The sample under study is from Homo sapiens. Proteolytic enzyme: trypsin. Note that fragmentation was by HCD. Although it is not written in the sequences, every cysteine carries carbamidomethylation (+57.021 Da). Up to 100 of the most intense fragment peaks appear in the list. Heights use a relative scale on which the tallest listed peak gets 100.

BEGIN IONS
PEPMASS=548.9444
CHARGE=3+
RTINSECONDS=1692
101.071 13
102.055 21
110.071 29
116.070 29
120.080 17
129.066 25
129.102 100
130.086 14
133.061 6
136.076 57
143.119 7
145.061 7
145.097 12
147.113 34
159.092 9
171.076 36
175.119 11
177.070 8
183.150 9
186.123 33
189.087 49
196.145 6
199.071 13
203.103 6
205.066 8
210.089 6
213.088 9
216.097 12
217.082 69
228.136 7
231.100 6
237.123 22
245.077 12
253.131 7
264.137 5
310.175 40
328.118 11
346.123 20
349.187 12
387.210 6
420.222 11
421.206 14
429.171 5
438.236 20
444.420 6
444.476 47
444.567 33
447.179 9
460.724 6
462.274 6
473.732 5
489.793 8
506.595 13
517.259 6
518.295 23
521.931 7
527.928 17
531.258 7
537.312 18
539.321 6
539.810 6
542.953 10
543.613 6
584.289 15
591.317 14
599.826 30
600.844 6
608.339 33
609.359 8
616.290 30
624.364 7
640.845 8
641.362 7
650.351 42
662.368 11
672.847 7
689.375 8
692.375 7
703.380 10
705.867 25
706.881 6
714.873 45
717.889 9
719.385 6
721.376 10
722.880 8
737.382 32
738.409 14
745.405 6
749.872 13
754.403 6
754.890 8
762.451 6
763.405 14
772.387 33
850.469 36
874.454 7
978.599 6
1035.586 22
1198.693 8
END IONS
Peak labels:
y1+ +K	147.11
y2+ +Y	310.18
y3+ +Q	438.24
y5+ +AV	608.34
y6+ +E	737.38
y7+ +L	850.47
y9+ +GK	1035.59
y9++	518.30
y10++ +Y	599.83
y11++ +T	650.35
y12++ +E	714.87
y13++ +N[+0.9840]	772.39
b2+ +TN[+0.9840]	217.08
b3+ +E	346.12
b4+ +T	447.18
y1-H2O+	129.10
y1-NH3+	130.09
y3-H2O+	420.22
y3-NH3+	421.21
y5-NH3+	591.32
y12-H2O++	705.87
b2-H2O+	199.07
b3-H2O+	328.12
a2+	189.09
GK internal	186.12
ET-CO internal	203.10
ET-H2O internal	213.09
VQ internal	228.14
ET internal	231.10
N[+0.9840]E internal	245.08
YGK internal	349.19
YGKL internal	462.27
immonium Q	101.07
immonium E	102.06
immonium Y	136.08
Top hit: TN[+0.9840]ETYGKLEAVQYK (99%)
Modifications: deamidation on N2
Chemical formula: C73H113N17O26
Calculated monoisotopic mass: 1643.8043 Da
Error: +4.3 ppm
Protein match: Cystatin-A (CSTA, P01040)
Residues: 31-44
Taxon: Homo sapiens
Precursor neutral mass: 1643.811 Da
Order taken from the database: G6-K7, A10-V11